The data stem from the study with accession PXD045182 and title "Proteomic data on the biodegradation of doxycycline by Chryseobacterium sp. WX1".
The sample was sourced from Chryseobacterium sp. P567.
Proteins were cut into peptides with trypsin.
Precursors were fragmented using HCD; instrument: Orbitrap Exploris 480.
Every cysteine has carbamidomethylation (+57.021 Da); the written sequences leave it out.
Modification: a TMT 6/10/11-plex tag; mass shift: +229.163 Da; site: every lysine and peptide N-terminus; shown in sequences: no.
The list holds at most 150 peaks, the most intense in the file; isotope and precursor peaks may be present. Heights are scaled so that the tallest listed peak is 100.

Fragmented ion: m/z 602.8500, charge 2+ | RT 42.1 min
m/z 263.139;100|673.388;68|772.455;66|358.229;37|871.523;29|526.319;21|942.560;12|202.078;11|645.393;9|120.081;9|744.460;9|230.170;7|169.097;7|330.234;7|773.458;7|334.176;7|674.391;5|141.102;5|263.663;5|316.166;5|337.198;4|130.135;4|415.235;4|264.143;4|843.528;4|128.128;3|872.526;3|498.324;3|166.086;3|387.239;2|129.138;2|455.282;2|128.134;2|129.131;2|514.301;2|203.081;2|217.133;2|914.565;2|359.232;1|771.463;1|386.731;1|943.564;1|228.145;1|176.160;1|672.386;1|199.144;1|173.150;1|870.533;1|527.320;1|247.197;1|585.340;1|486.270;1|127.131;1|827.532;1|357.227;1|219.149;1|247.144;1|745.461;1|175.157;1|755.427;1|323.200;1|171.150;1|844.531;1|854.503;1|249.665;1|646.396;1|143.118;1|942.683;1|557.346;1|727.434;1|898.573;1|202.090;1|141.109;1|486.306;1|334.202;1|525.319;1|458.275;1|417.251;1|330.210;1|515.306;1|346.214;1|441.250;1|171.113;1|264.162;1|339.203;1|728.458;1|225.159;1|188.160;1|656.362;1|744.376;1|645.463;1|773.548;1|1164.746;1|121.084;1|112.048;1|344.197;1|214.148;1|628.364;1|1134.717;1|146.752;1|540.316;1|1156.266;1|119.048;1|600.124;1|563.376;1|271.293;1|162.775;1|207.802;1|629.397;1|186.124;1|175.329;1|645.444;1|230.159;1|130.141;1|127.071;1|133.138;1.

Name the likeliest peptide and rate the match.
QPAFVVAPF
Probability: 99%
Other candidates: n/a

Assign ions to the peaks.
166.086 y1, 263.139 y2, 334.176 y3, 358.229 b1, 455.282 b2, 526.319 b3, 673.388 b4, 772.455 b5, 871.523 b6, 942.560 b7, 316.166 y3-H2O, 415.235 y4-H2O, 656.362 b4-NH3, 755.427 b5-NH3, 854.503 b6-NH3, 330.234 a1, 498.324 a3, 645.393 a4, 744.460 a5, 843.528 a6, 914.565 a7, 141.102 internal-PA-CO, 143.118 internal-VA-CO, 169.097 internal-PA, 171.113 internal-VA, 171.150 internal-VV-CO, 199.144 internal-VV, 219.149 internal-FV-CO, 247.144 internal-FV, 346.214 internal-FVV, 417.251 internal-AFVV, 514.301 internal-PAFVV, 585.340 internal-PAFVVA, 120.081 imm F, 230.170 cleaved tag, 127.131 reporter ion, 128.128 reporter ion, 128.134 reporter ion, 129.131 reporter ion, 129.138 reporter ion, 130.135 reporter ion, 130.141 reporter ion, 121.084 imm F M+1, 264.143 y2 M+1, 359.232 b1 M+1, 515.306 internal-PAFVV M+1, 527.320 b3 M+1, 646.396 a4 M+1, 674.391 b4 M+1, 745.461 a5 M+1, 773.458 b5 M+1, 844.531 a6 M+1, 872.526 b6 M+1, 943.564 b7 M+1

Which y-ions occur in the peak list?
y1, y2 and y3.

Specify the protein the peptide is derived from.
Porin family protein (EU348_02495, A0A411DI92, Chryseobacterium indologenes), residues 96 to 104.

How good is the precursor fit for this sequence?
0.0 ppm, based on a calculated m/z of 602.8500.

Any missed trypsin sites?
Count: 0.